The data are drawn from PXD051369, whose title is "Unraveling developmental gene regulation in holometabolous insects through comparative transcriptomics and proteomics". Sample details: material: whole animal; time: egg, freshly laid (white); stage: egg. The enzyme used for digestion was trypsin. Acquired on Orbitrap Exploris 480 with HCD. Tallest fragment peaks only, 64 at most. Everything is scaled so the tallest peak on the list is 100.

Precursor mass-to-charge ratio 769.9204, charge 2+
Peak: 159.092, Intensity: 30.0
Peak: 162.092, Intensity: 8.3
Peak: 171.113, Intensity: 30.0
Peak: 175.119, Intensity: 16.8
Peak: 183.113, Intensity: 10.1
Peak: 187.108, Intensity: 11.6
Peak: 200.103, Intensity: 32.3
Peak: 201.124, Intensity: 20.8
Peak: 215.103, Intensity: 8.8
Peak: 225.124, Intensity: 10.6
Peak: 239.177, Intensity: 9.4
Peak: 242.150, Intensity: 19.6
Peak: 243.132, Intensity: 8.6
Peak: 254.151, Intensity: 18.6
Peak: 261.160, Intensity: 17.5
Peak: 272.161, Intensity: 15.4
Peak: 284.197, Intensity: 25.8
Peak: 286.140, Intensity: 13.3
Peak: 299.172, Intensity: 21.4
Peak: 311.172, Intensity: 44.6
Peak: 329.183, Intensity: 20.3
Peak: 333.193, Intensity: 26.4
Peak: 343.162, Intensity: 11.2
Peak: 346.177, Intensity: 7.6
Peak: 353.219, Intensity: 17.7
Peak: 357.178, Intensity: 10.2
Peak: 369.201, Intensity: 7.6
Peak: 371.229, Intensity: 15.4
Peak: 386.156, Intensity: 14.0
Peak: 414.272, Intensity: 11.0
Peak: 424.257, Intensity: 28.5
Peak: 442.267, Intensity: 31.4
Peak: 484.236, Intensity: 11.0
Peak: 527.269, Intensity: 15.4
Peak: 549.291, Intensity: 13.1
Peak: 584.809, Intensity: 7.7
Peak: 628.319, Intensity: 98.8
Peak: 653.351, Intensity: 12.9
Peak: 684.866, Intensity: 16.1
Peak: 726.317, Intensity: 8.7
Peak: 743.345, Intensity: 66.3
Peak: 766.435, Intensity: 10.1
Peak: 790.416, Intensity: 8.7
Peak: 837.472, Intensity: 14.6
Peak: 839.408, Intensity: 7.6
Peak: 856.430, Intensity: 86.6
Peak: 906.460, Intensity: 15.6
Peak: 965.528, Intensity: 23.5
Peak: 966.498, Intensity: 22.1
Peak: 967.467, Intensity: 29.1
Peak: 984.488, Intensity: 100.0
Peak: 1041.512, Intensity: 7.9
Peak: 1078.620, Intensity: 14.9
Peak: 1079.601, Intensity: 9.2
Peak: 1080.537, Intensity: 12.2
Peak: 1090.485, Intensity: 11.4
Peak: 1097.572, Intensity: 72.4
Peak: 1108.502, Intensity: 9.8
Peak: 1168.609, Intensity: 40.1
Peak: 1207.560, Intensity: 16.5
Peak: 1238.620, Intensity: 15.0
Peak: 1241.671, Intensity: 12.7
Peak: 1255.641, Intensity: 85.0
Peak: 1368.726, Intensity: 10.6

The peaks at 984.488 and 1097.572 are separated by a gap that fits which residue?
The step is 113.084; leucine or isoleucine (L/I) has residue mass 113.084 and matches it.

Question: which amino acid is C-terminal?
That is arginine (R).

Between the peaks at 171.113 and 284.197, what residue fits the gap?
The residue mass of leucine or isoleucine (L/I) is 113.084, which matches the gap of 113.084.

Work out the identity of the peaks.
175.119 -> y1 +R | 369.201 -> y2 +H(cam) | 527.269 -> y4 +SA | 628.319 -> y5 +T | 743.345 -> y6 +D | 856.430 -> y7 +L | 984.488 -> y8 +Q | 1097.572 -> y9 +L | 549.291 -> y9++ | 1168.609 -> y10 +A | 584.809 -> y10++ | 1255.641 -> y11 +S | 1368.726 -> y12 +I | 684.866 -> y12++ | 171.113 -> b2 +GL | 284.197 -> b3 +I | 371.229 -> b4 +S | 442.267 -> b5 +A | 726.317 -> y6-NH3 | 839.408 -> y7-NH3 | 967.467 -> y8-NH3 | 484.236 -> y8-NH3++ | 1080.537 -> y9-NH3 | 1238.620 -> y11-NH3 | 353.219 -> b4-H2O | 424.257 -> b5-H2O | 414.272 -> a5 | 183.113 -> int. IS-H2O | 201.124 -> int. IS | 242.150 -> int. LQ | 254.151 -> int. ISA-H2O | 272.161 -> int. ISA | 357.178 -> int. QLD

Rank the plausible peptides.
1. GLISALQLDTSAH(cam)R | very likely

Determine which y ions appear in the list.
y1, y2, y4, y5, y6, y7, y8, y9, y10, y11 and y12.

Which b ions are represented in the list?
b2, b3, b4 and b5.

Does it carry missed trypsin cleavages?
No, none.